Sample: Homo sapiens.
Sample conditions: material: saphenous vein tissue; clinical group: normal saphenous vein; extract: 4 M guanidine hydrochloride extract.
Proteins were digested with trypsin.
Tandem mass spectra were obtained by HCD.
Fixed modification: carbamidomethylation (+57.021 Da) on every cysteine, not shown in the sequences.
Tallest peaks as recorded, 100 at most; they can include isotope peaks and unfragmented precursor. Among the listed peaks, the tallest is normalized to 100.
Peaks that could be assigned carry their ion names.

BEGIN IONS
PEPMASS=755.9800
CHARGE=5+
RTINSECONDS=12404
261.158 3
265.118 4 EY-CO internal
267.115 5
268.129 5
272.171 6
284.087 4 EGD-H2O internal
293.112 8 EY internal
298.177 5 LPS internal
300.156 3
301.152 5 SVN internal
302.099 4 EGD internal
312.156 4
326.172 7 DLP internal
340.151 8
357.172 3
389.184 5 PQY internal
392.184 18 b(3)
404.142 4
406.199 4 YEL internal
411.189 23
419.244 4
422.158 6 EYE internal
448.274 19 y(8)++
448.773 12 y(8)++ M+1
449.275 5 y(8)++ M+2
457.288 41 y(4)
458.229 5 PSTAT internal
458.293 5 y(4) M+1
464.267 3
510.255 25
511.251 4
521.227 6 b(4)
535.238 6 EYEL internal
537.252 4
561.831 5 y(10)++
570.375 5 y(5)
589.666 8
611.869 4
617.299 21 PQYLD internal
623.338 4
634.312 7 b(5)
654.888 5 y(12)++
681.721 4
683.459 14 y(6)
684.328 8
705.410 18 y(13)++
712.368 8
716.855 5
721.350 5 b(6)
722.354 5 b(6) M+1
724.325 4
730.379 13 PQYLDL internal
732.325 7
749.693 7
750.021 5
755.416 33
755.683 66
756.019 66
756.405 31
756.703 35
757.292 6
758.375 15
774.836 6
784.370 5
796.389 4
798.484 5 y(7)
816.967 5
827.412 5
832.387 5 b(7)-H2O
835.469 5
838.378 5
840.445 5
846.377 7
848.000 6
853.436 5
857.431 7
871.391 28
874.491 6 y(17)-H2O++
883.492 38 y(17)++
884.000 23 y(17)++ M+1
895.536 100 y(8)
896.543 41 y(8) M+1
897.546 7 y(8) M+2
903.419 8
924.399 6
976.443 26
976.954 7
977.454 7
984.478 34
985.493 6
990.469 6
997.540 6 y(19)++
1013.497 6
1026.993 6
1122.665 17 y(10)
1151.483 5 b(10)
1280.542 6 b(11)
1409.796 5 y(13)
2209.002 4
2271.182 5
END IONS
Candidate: VEYELSEEGDEPQYLDLPSTATSVNIPDLLPGRK picked at isotope +1
Certainty: good
Mods: none
Molecular formula: C166H260N40O60
Theoretical neutral mass: 3773.8523 Da
Intensity explained: 45%
Organism: Homo sapiens
Precursor neutral mass: 3774.864 Da (M+1 peak)
Order not fixed by the main ion series: V1-Y3, E7-D10, P12-L15, D16-L17, P18-A21, S23-V24, N25-I26, P31-K34